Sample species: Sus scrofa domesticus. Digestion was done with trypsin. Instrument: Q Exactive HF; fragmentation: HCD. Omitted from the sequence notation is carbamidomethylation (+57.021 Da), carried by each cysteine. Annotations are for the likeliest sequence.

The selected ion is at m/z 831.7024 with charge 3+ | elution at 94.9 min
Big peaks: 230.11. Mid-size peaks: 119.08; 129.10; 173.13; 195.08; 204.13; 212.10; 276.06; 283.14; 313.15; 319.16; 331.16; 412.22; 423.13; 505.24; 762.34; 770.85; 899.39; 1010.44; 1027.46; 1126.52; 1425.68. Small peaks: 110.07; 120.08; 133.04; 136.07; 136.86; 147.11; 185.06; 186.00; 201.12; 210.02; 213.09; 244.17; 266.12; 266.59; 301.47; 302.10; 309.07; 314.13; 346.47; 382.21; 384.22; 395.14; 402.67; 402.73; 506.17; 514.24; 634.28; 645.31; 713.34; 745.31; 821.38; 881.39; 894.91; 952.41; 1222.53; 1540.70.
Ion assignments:
b2 230.11
b3-H2O 313.15
CD internal 276.06
b3 331.16
y2 204.13
b2-H2O 212.10
CDF internal 423.13
y7 899.39
y13++ 770.85
y1-H2O 129.10
TV-CO internal 173.13
y3 319.16
y8-NH3 1010.44
y9 1126.52
y8 1027.46
y6 762.34
y4 505.24
b4-H2O 412.22
y12 1425.68
y12++ 713.34
b2-NH3 213.09
y5 634.28
imm(C(cam)) 133.04
y14++ 821.38
y15++ 894.91
imm(H) 110.07
imm(F) 120.08
TV internal 201.12
y13 1540.70
y6-NH3 745.31
QH internal 266.12
y7-H2O 881.39
y16++ 952.41
y1 147.11
b3-NH3 314.13
y8++ 514.24
Interpretation: TQTVCDFTN(deam)GELVQHQEWDGK (secure)
Chemical formula: C106H157N29O39S | Calculated monoisotopic mass: 2492.0914 Da | Cleavages seen: 16 of 20 | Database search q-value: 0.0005 | Observed mass: 2492.085 Da